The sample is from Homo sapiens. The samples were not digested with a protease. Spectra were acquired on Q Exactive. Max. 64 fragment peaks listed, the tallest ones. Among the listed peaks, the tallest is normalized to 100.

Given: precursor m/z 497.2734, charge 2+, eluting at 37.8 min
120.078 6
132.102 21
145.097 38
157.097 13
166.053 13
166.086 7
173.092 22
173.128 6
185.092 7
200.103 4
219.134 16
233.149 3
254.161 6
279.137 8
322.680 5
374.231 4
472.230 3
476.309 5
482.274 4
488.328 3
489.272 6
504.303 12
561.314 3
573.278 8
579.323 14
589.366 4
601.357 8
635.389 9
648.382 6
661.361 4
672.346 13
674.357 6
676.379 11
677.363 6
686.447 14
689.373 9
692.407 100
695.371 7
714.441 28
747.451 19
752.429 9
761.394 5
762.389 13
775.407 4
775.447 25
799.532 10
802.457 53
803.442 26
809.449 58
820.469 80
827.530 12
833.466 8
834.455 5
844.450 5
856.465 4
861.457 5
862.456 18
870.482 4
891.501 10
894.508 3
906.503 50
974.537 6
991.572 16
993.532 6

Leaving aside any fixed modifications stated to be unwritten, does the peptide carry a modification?
None to report.

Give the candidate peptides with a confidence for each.
* SPGYRLSTL (99%)

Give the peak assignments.
y1 (132.102), a2 (157.097), b2 (185.092), y2 (233.149), y5 (589.366), b6 (674.357), y6 (752.429), b7 (761.394), y7 (809.449), y8 (906.503), parent (993.532)

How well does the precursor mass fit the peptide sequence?
Referenced to the computed m/z of 497.2718, the error is +3.2 ppm.